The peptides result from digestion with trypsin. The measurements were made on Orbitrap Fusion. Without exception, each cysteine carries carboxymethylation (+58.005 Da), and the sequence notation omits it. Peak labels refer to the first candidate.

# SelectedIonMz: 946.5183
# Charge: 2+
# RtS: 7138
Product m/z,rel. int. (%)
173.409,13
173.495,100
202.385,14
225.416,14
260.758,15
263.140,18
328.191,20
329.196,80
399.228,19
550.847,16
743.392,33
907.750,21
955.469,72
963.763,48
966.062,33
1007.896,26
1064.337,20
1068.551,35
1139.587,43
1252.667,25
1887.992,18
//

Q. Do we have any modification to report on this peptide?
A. No modification to report.

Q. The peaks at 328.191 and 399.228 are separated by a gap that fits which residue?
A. The separation is 71.037, consistent with alanine (A) at residue mass 71.037.

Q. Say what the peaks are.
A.
329.20  y3
743.39  y6
955.47  y8
1068.55  y9
1139.59  y10
1252.67  y11
328.19  b3
399.23  b4

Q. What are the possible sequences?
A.
  DLVALQLALPDWLDPGR	99%

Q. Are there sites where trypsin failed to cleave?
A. No.

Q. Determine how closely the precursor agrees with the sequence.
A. From the calculated m/z, 946.5175, an error of +0.9 ppm follows.

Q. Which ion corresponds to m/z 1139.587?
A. Assignment for m/z 1139.587: y10, i.e. the last 10 residues (ALPDWLDPGR), charge 1+.

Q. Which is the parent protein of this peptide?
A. RAS guanyl-releasing protein 2 (Rasgrp2, Q9QUG9), residues 310 to 326.